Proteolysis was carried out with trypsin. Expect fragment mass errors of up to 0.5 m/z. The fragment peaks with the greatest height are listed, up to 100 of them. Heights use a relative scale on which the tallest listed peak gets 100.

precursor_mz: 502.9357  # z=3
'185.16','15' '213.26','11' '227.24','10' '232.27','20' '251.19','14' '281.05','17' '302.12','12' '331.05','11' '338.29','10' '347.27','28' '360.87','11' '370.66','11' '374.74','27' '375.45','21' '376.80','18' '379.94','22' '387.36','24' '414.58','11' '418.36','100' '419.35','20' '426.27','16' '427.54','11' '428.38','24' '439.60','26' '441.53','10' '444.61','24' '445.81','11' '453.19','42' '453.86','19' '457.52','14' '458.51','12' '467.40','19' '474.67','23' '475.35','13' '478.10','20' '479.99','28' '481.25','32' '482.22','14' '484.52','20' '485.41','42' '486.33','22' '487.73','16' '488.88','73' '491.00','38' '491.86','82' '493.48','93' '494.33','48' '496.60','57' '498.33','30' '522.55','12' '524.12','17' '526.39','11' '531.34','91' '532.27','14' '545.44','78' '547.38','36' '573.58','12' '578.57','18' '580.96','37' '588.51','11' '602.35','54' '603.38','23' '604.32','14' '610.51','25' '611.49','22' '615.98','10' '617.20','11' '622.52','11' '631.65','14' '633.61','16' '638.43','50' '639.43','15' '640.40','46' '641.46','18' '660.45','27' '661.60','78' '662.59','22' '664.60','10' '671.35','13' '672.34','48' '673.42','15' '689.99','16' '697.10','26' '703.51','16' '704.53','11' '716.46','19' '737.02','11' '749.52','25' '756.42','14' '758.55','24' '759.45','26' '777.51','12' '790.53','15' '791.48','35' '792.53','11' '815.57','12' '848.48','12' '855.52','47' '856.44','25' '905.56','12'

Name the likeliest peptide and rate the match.
KGKDDTLFAIADGR
ID confidence: near certain, 99%

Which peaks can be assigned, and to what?
y2 at 232.27, y3 at 347.27, y7²⁺ at 375.45, b7²⁺ at 379.94, y4 at 418.36, y4 M+1 at 419.35, b8²⁺ at 453.19, b9²⁺ at 488.88, y5 at 531.34, y5 M+1 at 532.27, b10²⁺ at 545.44, b11²⁺ at 580.96, y6 at 602.35, y6 M+1 at 603.38, b12²⁺ at 638.43, y12²⁺ at 661.60, y13²⁺ at 689.99, y7 at 749.52, b7 at 758.55, b8 at 905.56

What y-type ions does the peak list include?
y2, y3, y4, y5, y6, y7, y12 and y13.